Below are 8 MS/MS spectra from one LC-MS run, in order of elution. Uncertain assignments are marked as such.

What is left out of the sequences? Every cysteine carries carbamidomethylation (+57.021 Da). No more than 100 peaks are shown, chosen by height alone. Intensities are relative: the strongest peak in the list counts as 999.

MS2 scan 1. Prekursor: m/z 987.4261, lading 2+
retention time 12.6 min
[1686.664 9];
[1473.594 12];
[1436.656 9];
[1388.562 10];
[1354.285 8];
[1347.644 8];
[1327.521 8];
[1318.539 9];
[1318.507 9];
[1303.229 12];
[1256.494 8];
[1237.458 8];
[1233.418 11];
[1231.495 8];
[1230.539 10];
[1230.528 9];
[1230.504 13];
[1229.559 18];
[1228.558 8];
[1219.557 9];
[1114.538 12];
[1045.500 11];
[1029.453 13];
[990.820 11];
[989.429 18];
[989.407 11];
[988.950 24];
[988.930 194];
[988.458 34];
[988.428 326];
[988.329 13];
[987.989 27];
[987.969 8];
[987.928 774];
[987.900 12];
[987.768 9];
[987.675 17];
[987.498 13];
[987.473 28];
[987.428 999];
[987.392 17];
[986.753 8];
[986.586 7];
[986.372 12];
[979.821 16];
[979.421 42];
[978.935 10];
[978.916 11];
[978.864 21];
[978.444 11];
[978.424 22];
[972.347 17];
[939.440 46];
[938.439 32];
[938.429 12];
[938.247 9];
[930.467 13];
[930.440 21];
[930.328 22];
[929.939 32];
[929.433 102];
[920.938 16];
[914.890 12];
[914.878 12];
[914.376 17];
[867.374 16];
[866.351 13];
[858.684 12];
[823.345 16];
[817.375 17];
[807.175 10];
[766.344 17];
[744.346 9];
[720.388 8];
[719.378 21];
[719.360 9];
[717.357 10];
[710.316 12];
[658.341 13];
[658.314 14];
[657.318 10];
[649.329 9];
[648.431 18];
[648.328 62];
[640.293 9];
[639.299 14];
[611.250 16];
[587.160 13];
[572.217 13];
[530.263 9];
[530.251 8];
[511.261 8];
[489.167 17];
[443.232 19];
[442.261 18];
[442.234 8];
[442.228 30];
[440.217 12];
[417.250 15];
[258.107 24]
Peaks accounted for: parent++ (987.43); y_7 (648.33); parent-H3PO4++ (938.44); b_4 (442.23); internal-EAG (258.11); parent-H2O++ (978.42); b_4 M+1 (443.23); y_18-H3PO4++ (817.38); y_4 (417.25); b_7-H2O (639.30); y_12 (1230.50); y_18++ (866.35); y_11-H3PO4 (1045.50); b_7 (657.32); y_14 (1388.56); b_7-NH3 (640.29); b_8 (744.35); y_8 (719.36); y_13-H3PO4 (1219.56); y_7 M+1 (649.33); b_13-H3PO4 (1228.56); b_12-H2O (1237.46); b_5-H2O (511.26)
Top candidate: LEQASGASSS[Phospho]QEAGSSQAAK
Confidence: 75%
Other candidates: LEQASGASS[Phospho]SQEAGSSQAAK [20%]
The peaks do not settle the modification site.

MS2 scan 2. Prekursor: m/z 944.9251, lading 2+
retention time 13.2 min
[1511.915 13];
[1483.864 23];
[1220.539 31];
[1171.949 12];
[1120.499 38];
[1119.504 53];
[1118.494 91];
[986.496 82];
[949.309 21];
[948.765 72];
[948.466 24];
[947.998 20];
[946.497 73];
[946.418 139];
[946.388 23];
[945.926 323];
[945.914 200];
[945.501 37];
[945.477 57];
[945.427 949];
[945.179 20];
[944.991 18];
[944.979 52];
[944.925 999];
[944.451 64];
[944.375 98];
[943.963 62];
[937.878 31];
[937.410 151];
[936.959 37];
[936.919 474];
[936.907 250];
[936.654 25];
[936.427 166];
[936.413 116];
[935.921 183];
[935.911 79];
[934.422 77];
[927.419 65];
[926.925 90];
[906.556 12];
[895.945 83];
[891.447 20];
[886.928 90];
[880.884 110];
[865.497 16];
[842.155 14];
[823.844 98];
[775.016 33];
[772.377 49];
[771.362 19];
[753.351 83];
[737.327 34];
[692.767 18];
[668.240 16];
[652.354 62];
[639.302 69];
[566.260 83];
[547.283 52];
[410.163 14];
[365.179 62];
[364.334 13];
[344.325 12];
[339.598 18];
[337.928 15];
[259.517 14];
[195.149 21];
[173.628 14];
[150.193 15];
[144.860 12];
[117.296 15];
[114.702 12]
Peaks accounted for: parent++ (944.93); parent-H2O++ (935.92); parent-H2O++ M+1 (936.43); y_17++ (880.88); y_16-NH3++ (823.84); y_10 (1118.49); b_6-NH3 (566.26); b_8-H2O (753.35); parent-H3PO4++ (895.95); y_10 M+1 (1119.50); y_10 M+2 (1120.50); b_8 (771.36)
Top candidate: QPASAQSTPSTTPHSS[Phospho]PK
Confidence: 25%
Other candidates: QPASAQSTPSTTPHS[Phospho]SPK [15%]; QPASAQSTPSTT[Phospho]PHSSPK [10%]
The peaks do not settle the modification site.

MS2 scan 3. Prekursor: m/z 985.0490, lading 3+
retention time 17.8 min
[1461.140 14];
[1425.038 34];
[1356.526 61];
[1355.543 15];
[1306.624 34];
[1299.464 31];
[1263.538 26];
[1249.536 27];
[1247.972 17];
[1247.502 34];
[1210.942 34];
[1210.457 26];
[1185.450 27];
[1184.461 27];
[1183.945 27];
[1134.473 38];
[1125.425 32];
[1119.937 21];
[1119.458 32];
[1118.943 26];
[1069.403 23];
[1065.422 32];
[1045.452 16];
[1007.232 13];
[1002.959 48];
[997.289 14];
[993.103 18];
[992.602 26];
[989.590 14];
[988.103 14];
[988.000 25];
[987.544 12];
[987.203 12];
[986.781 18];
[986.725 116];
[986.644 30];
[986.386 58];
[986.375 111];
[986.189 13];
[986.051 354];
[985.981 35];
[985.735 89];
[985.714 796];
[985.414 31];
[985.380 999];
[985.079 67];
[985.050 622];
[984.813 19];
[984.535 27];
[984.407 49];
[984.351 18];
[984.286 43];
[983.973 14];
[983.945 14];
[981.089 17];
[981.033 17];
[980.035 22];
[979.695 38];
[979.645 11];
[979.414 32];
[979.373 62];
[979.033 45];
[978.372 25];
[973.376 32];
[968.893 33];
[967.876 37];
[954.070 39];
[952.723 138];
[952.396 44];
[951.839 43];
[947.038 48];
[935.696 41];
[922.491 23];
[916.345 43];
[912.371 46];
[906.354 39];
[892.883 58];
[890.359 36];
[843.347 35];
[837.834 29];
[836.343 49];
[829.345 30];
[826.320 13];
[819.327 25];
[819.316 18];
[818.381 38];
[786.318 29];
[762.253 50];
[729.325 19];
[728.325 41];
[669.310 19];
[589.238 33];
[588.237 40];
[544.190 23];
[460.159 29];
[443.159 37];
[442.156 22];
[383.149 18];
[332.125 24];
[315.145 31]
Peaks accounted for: parent+++ M+1 (985.38); parent+++ M+2 (985.71); parent+++ (985.05); parent+++ M+3 (986.05); parent-H3PO4+++ M+1 (952.72); parent-H2O+++ M+1 (979.37); b_15++ (836.34); y_8-H3PO4 (912.37); parent-H2O+++ (979.03); parent-H3PO4+++ (952.40); y_6 (728.33); b_5 (588.24); y_21-H3PO4++ (1134.47); y_7 (843.35); y_22++ (1247.50); b_24-H2O++ (1299.46); b_4 (460.16); y_11-H3PO4 (1184.46); y_20++ (1118.94); b_4-H2O (442.16); y_6 M+1 (729.33); y_24++ (1355.54); y_7-NH3 (826.32)
Top candidate: DQSEQETSDADQHVTSNAS[Phospho]DSESSYR
Confidence: 75%
Other candidates: DQSEQETSDADQHVTS[Phospho]NASDSESSYR [10%]
The peaks do not settle the modification site.

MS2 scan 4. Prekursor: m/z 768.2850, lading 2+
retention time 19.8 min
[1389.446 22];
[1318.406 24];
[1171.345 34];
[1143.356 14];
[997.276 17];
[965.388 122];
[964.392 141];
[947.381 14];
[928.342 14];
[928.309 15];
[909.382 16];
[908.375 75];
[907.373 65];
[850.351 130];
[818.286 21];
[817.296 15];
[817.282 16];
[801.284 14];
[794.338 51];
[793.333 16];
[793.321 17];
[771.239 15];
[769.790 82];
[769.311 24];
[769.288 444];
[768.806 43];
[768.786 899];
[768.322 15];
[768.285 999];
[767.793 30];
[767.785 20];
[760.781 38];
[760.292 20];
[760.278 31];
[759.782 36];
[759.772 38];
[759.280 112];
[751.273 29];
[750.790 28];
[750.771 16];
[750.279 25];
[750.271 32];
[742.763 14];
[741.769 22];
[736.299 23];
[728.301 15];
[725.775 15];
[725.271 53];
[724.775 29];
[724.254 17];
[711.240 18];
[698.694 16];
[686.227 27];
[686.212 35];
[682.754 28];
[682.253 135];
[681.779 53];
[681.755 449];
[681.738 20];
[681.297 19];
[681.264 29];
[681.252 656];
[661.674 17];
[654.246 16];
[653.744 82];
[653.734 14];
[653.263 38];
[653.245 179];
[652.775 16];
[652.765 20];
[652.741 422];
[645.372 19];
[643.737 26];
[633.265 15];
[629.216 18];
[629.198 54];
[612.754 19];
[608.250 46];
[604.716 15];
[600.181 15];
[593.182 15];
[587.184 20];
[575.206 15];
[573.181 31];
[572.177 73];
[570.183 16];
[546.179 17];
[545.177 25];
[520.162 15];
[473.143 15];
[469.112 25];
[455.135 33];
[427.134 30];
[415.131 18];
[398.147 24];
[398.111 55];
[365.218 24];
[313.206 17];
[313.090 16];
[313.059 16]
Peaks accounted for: -
Top candidate: unassigned

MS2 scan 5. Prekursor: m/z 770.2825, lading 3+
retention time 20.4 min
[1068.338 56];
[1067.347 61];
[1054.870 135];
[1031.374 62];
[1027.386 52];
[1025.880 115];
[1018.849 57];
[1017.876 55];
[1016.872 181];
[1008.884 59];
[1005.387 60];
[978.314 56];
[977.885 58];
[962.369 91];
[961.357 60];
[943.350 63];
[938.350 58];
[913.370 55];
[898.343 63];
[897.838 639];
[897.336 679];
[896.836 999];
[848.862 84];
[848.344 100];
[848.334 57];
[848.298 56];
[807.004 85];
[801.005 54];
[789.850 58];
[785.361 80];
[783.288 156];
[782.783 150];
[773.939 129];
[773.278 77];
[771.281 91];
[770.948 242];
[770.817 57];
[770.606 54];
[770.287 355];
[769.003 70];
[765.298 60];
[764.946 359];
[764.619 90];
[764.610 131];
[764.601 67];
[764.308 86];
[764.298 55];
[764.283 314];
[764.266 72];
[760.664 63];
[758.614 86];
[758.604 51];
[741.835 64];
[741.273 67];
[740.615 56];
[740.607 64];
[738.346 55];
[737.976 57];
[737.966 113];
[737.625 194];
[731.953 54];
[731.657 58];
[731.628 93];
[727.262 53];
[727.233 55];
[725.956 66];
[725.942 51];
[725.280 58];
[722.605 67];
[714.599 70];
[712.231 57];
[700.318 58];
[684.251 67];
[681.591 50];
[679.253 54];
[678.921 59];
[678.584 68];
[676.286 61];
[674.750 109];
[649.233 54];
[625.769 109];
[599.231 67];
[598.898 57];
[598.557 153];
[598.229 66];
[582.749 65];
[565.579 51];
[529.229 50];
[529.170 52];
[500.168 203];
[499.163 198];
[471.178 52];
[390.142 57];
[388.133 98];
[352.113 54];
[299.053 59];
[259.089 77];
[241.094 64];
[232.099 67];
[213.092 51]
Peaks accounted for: y_14++ (896.84); y_14++ M+1 (897.34); y_14++ M+2 (897.84); parent+++ (770.29); parent-H2O+++ (764.28); b_4-H2O (499.16); parent-H3PO4+++ (737.63); y_16-H2O++ (1016.87); y_12++ M+1 (783.29); y_12++ (782.78); y_16++ (1025.88); y_10-H3PO4++ (625.77); y_10++ (674.75); b_3 (388.13); b_2 (259.09); y_16+++ (684.25); y_9-NH3++ (582.75); y_14++ M+3 (898.34); b_8-H2O (943.35); y_11-H3PO4++ (676.29); b_8 (961.36); y_11++ (725.28); y_2 (390.14); y_13++ (848.30); b_6-H2O (727.26)
Top candidate: EEEEPMDTS[Phospho]SVTHTEHY[Phospho]K
Confidence: 40%
Other candidates: EEEEPMDTSS[Phospho]VTHTEHY[Phospho]K [30%]; EEEEPMDTSSVT[Phospho]HTEHY[Phospho]K [15%]; EEEEPMDT[Phospho]SSVTHTEHY[Phospho]K [10%]
The peaks do not settle the modification site.

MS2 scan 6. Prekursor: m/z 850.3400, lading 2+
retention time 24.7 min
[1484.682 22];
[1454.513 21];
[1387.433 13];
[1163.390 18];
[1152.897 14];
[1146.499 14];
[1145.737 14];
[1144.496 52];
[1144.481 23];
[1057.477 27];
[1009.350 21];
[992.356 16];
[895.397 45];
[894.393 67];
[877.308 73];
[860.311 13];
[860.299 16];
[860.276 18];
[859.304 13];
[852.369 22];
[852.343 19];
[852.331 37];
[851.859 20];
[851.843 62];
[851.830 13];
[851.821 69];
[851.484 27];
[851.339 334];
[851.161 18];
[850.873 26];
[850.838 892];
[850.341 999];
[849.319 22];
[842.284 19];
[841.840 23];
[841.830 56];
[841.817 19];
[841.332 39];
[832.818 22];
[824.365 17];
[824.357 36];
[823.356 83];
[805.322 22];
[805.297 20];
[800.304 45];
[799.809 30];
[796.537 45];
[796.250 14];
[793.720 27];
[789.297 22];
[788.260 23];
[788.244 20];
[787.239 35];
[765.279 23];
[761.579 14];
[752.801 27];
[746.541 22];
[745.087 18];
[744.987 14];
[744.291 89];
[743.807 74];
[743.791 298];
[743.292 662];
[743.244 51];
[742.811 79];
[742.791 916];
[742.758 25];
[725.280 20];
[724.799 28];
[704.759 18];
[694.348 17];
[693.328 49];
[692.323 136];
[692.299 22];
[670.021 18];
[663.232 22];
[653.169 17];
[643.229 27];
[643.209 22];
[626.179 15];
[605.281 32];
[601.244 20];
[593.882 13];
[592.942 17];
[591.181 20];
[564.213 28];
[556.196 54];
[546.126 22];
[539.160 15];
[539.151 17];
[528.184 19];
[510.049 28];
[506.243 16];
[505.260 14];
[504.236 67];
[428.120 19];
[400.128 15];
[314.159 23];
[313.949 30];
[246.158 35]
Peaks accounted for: y_12++ (742.79); y_12++ M+1 (743.29); y_12++ M+2 (743.79); y_6 (692.32); y_12++ M+3 (744.29); y_7 (823.36); b_7 (877.31); y_8 (894.39); y_4 (504.24); parent-NH3++ (841.83); y_10 (1144.50); y_6 M+1 (693.33); y_13++ M+1 (800.30); y_8 M+1 (895.40); parent-H2O++ (841.33); y_7 M+1 (824.36); y_2 (246.16); y_5 (605.28); y_13++ (799.81); y_9 (1057.48); parent-H2O++ M+1 (841.84); b_6-H2O (788.26); a_7 (849.32); b_5 (643.21); b_12 (1454.51); internal-PY[Phospho]SY (591.18); internal-PY[Phospho]S (428.12); b_7-NH3 (860.28); b_4-NH3 (539.15); y_7 M+1 (824.37); b_5-NH3 (626.18); b_7-H2O M+1 (860.31); b_7-H2O (859.30)
Top candidate: TNPY[Phospho]SYAMSTEEAR
Confidence: 99%
Other candidates: -
Theoretical neutral mass: 1698.6597 Da | Error: +3.4 ppm

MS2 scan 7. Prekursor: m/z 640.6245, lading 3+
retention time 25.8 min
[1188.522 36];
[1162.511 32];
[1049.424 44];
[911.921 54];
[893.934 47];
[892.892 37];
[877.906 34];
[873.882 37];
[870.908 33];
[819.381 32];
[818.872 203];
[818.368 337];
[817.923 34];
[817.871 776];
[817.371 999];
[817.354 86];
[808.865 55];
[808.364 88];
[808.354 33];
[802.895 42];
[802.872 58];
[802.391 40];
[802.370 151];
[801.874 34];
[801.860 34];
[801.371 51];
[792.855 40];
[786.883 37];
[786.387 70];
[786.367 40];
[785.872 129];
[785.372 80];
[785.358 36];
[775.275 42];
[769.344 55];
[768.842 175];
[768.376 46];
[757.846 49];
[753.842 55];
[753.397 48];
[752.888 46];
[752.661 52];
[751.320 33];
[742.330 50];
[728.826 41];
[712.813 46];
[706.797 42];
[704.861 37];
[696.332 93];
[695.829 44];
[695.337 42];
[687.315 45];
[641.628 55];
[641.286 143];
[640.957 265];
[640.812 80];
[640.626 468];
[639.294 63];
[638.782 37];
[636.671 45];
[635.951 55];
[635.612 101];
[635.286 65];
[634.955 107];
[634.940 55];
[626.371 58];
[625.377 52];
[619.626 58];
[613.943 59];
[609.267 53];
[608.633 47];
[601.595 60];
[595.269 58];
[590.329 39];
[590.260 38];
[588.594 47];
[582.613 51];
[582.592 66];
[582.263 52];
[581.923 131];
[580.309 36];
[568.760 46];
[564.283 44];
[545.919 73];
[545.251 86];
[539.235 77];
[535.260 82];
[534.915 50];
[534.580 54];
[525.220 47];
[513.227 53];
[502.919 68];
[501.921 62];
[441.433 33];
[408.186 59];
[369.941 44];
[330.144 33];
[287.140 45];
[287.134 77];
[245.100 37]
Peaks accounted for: y_13++ (817.37); y_13++ M+1 (817.87); parent+++ (640.63); y_13++ M+2 (818.37); parent+++ M+1 (640.96); y_13++ M+3 (818.87); y_12++ (768.84); parent+++ M+2 (641.29); y_13-CH4SO++ M+1 (785.87); parent-NH3+++ (634.96); y_13-H2O++ (808.36); y_13+++ (545.25); y_13-CH4SO++ (785.37); b_3 (287.13); parent-NH3+++ M+1 (635.29); y_12++ M+1 (769.34); y_13-H2O++ M+1 (808.87); y_8++ (525.22); y_8 (1049.42); y_11++ (695.34); y_13-CH4SO++ M+2 (786.37); y_5 (590.33); y_10++ (638.78); b_6-CH4SO (580.31); b_13++ (808.35); y_9 (1162.51)
Top candidate: TGQPM[Oxidation]INLY[Phospho]TDRETGK
Confidence: 95%
Other candidates: -
Theoretical neutral mass: 1918.8496 Da | Error: +1.1 ppm

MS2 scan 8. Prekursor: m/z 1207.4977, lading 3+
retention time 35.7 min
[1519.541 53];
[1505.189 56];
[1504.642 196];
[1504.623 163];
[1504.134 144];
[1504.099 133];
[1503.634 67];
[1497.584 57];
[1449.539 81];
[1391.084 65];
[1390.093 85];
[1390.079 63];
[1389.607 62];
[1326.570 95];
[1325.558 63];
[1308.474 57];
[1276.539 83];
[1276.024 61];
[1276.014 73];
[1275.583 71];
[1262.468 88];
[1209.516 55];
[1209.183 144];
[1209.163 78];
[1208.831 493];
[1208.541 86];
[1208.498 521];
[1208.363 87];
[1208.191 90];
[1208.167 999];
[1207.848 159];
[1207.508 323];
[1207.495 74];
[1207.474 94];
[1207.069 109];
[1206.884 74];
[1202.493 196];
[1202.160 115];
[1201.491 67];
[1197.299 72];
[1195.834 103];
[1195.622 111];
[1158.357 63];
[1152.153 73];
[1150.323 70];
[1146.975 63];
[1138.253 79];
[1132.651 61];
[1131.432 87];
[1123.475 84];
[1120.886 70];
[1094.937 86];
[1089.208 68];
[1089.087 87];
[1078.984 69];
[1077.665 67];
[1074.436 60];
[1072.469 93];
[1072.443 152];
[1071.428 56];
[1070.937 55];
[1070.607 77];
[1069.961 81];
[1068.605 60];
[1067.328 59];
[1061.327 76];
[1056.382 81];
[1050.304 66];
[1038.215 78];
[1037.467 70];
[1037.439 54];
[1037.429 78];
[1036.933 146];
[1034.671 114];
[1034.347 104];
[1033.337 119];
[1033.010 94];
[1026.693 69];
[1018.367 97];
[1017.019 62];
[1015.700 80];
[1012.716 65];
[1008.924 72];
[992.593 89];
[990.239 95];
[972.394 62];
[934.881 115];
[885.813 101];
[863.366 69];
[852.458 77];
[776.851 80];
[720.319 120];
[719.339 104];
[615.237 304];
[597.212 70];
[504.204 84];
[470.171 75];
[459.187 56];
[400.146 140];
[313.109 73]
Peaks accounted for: b_7 (615.24); y_28++ M+2 (1504.64); y_28++ M+2 (1504.62); y_20++ (1036.93); y_28++ M+1 (1504.13); b_5 (400.15); y_18++ (934.88); y_14++ (776.85); y_20++ M+1 (1037.43); y_8 (852.46); parent+++ (1207.50); b_4 (313.11); parent-H2O+++ (1201.49); y_28++ (1503.63); y_22++ (1146.98); y_26++ (1389.61); y_20++ M+1 (1037.44)
Top candidate: [Gln->pyro-Glu]-QGSGSSQPMEVQEGYGFGSGDDPY[Phospho]SSAEPHVSGVK
Confidence: 90%
Other candidates: -
Theoretical neutral mass: 3619.4723 Da | Error: -0.3 ppm

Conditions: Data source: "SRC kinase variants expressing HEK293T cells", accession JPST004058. The biological source of the sample is Homo sapiens. The sample: strain: HEK293T; material: cell lysate; extract: TiO2 phosphopeptide enrichment. Digestion: trypsin.